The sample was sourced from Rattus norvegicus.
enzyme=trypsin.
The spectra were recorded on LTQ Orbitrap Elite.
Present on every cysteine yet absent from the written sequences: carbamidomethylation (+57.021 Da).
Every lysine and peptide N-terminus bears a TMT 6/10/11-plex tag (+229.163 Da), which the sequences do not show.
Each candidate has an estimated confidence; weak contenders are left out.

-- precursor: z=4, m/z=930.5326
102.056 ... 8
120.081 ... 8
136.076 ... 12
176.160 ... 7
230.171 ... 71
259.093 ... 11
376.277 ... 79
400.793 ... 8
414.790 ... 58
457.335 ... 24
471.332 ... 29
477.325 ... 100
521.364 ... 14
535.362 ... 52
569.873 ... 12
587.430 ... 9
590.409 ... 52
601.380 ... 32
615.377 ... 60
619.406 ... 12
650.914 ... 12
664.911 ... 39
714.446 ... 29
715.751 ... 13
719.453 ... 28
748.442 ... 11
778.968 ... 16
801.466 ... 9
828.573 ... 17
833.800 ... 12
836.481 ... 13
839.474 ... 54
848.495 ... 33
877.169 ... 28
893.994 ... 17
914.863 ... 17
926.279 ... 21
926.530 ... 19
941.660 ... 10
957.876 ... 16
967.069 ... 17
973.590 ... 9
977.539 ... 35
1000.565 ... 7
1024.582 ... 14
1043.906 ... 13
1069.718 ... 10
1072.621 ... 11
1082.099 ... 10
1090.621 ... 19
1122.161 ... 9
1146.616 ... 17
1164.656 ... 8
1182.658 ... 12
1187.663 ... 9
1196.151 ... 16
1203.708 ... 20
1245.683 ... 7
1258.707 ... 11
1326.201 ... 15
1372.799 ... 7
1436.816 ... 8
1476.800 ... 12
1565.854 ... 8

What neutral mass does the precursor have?
3718.101 Da, obtained as 4 × (m/z − 1.00728).

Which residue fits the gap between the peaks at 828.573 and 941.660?
The interval measures 113.087 and matches leucine or isoleucine (L/I), residue mass 113.084.

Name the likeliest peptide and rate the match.
1) KLQIQCVVEDDKVGTDLLEEEITK 99%

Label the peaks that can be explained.
102.056 (immonium E); 230.171 (cleaved tag); 259.093 (int(EE)); 376.277 (y1); 414.790 (b3^2); 457.335 (int(KV)); 471.332 (b4^2); 477.325 (y2); 535.362 (b5^2); 587.430 (b1); 590.409 (y3); 615.377 (b6^2); 664.911 (b7^2); 714.446 (b8^2); 719.453 (y4); 748.442 (b13^3); 778.968 (b9^2); 828.573 (b3); 836.481 (b10^2); 839.474 (b16^3); 848.495 (y5); 877.169 (b17^3); 893.994 (b11^2); 914.863 (b18^3); 926.279 (prec-NH3^4); 926.530 (prec-NH3^4+i); 941.660 (b4); 957.876 (b19^3); 967.069 (y13^2); 977.539 (y6); 1024.582 (y14^2); 1043.906 (b21^3); 1069.718 (b5); 1072.621 (b12^2); 1082.099 (y15^2); 1090.621 (y7); 1122.161 (b13^2); 1146.616 (y16^2); 1196.151 (y17^2); 1203.708 (y8); 1245.683 (y18^2); 1258.707 (b16^2); 1476.800 (y11)